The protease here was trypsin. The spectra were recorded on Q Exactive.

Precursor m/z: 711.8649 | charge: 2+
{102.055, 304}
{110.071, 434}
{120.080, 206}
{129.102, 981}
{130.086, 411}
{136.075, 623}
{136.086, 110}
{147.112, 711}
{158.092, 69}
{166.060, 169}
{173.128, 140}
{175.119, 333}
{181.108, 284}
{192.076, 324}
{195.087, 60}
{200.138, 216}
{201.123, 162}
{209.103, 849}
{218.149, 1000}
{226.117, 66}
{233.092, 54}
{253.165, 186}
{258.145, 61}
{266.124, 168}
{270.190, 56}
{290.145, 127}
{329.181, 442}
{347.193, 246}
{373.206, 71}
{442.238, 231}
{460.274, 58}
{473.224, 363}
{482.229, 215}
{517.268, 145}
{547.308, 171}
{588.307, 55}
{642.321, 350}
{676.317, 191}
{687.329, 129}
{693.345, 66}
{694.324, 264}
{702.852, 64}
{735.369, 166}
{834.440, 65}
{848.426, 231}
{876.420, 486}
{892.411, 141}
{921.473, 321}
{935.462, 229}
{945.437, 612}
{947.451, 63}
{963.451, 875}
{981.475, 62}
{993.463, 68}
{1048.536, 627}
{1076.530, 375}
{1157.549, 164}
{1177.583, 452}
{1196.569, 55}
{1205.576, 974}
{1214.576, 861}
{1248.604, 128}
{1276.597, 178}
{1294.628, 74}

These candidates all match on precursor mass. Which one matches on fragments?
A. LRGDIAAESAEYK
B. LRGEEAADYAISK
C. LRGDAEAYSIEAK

The answer is LRGDAEAYSIEAK, option C. Matched b and y fragment ions: 5 for A, 3 for B and 15 for C.

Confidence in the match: 99%
Identified fragments:
m/z 102.055: immonium E
m/z 129.102: y1-18
m/z 130.086: y1-17
m/z 136.075: immonium Y
m/z 147.112: y1
m/z 200.138: y2-18
m/z 201.123: y2-17
m/z 218.149: y2
m/z 253.165: b2-17
m/z 270.190: b2
m/z 329.181: y3-18
m/z 347.193: y3
m/z 442.238: b4
m/z 460.274: y4
m/z 473.224: b9-18^2
m/z 482.229: b9^2
m/z 547.308: y5
m/z 642.321: b6
m/z 693.345: y6-17
m/z 702.852: precursor-18^2
m/z 848.426: a8
m/z 876.420: b8
m/z 945.437: b9-18
m/z 963.451: b9
m/z 981.475: y9
m/z 1048.536: a10
m/z 1076.530: b10
m/z 1177.583: a11
m/z 1205.576: b11
m/z 1276.597: b12